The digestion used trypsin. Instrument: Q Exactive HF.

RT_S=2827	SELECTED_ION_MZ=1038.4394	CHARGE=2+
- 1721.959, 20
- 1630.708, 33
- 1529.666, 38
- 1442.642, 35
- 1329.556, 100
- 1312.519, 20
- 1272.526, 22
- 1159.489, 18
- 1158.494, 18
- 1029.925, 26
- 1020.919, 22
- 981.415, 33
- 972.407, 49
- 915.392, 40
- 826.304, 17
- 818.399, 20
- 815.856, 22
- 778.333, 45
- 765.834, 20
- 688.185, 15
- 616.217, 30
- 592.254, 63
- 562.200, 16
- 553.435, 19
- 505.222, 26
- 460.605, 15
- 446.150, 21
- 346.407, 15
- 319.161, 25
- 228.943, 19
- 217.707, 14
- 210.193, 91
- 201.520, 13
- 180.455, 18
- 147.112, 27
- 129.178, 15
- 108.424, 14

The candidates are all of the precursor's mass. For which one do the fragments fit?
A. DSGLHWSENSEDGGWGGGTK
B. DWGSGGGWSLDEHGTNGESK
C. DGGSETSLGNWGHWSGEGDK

The answer is C. Matched ions (b and y): 1 for A, 3 for B and 15 for C.

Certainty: 99%
Peak labels:
y1: 147.112
y3: 319.161
y5: 505.222
y6: 592.254
y7: 778.333
y8: 915.392
y9: 972.407
y10: 1158.494
y11: 1272.526
y12: 1329.556
y13: 1442.642
y14: 1529.666
y15: 1630.708
y15++: 815.856
b5: 446.150
y12-NH3: 1312.519
b7-H2O: 616.217
parent-NH3++: 1029.925
y10 isotope: 1159.489